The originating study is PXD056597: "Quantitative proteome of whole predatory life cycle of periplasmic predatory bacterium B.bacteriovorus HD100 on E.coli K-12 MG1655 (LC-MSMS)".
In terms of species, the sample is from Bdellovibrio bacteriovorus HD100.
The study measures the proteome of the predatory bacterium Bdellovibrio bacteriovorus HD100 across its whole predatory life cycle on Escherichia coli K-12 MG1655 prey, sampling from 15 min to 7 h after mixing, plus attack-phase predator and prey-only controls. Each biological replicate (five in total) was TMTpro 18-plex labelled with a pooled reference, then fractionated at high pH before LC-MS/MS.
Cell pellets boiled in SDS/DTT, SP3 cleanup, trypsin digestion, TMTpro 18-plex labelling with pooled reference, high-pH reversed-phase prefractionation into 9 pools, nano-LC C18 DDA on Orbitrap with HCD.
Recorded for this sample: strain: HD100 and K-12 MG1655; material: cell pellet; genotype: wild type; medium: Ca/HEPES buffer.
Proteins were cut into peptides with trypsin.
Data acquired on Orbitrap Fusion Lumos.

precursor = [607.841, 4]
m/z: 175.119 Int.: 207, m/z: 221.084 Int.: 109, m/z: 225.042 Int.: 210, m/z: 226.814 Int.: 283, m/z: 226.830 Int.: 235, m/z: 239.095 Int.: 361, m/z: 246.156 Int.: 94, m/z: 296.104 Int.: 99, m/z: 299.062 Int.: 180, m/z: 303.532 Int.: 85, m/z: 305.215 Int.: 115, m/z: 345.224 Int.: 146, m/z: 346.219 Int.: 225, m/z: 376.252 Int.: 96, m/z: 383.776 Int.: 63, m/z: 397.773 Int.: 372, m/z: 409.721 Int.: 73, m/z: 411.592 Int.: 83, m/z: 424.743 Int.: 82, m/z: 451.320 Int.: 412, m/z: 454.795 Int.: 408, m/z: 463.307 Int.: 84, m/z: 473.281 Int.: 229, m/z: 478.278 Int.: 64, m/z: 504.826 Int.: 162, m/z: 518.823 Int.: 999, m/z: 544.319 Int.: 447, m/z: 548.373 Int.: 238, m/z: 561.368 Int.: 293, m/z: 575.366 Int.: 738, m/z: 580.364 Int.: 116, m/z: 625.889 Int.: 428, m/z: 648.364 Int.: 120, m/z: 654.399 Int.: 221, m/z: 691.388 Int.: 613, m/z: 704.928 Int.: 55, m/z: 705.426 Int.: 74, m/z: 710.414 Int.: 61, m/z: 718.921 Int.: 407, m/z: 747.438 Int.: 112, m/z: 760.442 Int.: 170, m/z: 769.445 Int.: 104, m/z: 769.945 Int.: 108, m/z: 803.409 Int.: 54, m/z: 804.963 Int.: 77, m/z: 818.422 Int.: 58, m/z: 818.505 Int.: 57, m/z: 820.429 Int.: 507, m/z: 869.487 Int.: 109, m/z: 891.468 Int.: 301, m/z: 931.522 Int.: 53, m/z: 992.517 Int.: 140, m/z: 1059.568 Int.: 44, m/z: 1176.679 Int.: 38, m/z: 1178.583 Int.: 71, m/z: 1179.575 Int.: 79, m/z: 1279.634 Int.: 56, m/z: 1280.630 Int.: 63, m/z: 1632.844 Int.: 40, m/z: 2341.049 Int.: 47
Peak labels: y1 +R (175.119), y2 +A (246.156), y3 +V (345.224), y4 +Q (473.281), y5 +A (544.319), y6 +F (691.388), y7 +E (820.429), y8 +A (891.468), y9 +T (992.517), y11 +GE (1178.583), y12 +T (1279.634), b2 2+ +(+304.21)-GK(+304.21) (397.773), b3 2+ +N (454.795), b4 2+ +Q (518.823), b5 2+ +L (575.366), b6 2+ +T (625.889), b7 2+ +G (654.399), b8 2+ +E (718.921), b9 2+ +T (769.445), b10 2+ +A (804.963), b11 2+ +E (869.487), y7-NH3 (803.409), b8-NH3 2+ (710.414), b9-H2O 2+ (760.442), intact tag (305.215), b9 2+ M+1 (769.945), y12 M+1 (1280.630)
Interpretation: (+304.21)-GK(+304.21)NQLTGETAEFAQVAR
Probability: 0.99
Modified residues: a TMTpro tag on the N-terminus and a TMTpro tag on K2
Chemical formula: C93[13C]14H176N26[15N]4O33
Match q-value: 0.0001